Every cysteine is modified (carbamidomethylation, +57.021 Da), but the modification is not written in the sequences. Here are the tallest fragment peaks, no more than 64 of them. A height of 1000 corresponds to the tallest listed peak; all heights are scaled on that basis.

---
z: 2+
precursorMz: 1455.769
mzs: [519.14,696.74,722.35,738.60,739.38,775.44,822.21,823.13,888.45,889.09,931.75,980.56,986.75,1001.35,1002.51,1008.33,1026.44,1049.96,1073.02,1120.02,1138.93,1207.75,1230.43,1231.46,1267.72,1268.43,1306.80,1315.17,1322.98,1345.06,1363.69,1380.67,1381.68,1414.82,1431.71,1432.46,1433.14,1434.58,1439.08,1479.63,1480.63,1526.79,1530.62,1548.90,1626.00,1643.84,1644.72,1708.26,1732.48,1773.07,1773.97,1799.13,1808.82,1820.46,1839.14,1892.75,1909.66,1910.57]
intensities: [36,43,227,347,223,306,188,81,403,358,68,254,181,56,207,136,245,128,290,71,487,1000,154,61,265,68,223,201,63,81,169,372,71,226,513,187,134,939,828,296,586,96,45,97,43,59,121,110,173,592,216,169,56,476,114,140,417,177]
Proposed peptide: [Delta:H(2)C(2)]-DELILEGNDIELVSNSAALIQQATTVK [75%]
Neutral mass: 2909.523 Da
Fragment ions:
y5 519.14
y7 775.44
y8 888.45
b9-17 1008.33
y23(2+) 1207.75
y12 1230.43
y12+i 1231.46
b11 1267.72
b12-17 1363.69
b12 1380.67
b12+i 1381.68
y14-17 1414.82
y14 1431.71
b13 1479.63
y15 1530.62
b14-18 1548.90
y16-18 1626.00
y16 1643.84
y17 1773.07
y17+i 1773.97
b17 1839.14

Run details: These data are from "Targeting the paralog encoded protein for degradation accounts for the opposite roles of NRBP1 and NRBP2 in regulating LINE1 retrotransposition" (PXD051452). This sample is of Homo sapiens origin. Sample conditions: strain: MCF-7; material: cells; extract: immunoprecipitate, in-gel trypsin digest. Proteolytic enzyme: trypsin. MS2 resolution: low (0.5 m/z tolerance).